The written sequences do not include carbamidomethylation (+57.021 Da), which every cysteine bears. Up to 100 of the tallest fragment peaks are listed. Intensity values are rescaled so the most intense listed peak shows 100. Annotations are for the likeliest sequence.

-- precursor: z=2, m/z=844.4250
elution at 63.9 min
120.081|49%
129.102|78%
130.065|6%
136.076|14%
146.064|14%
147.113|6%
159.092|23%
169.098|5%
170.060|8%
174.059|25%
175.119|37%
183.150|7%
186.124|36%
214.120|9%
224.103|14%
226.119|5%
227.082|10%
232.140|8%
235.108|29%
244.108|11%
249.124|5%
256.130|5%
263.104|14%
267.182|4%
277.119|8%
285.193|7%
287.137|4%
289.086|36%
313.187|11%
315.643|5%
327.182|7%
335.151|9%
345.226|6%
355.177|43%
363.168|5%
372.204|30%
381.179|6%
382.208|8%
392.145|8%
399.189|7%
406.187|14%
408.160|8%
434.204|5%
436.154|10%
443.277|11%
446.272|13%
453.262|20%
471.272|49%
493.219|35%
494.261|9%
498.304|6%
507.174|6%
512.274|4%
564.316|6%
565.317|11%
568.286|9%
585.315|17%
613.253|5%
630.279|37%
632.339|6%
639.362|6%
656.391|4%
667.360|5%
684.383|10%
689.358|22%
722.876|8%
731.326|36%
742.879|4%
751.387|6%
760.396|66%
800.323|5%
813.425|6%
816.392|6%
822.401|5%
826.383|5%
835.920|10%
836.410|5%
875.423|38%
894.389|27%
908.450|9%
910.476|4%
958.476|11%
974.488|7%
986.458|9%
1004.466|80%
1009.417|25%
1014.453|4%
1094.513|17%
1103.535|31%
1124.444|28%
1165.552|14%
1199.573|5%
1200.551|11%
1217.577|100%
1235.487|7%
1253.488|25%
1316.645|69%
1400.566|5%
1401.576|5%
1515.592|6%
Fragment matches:
159.092  immonium W
175.119  y1
186.124  int. GK
214.120  int. VN
232.140  y2
244.108  b2
285.193  int. GKV
313.187  int. VNV
345.226  y3
355.177  b3-NH3
372.204  b3
443.277  a4
446.272  y4
453.262  b4-H2O
471.272  b4
568.286  b5-NH3
585.315  b5
632.339  y6
656.391  a6
667.360  b6-NH3
684.383  b6
689.358  y7
722.876  y14 2+
742.879  y15-NH3 2+
751.387  y15 2+
760.396  y8
813.425  b7
875.423  y9
986.458  y10-H2O
1004.466  y10
1103.535  y11
1199.573  y12-H2O
1200.551  y12-NH3
1217.577  y12
1316.645  y13
Candidate peptides:
- WGKVNVEDAGGETLGR (99%)
Share of listed intensity explained: 50%
Bond coverage: 14 of 15
Precursor neutral mass: 1686.835 Da

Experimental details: Organism: Homo sapiens. Recorded for this sample: clinical group: histologically normal; time: fetal; material: liver; extract: basic reversed-phase peptide fractionation; method: basic reversed-phase fractionation, LTQ Orbitrap Elite; fraction: 08. Fragmentation: HCD.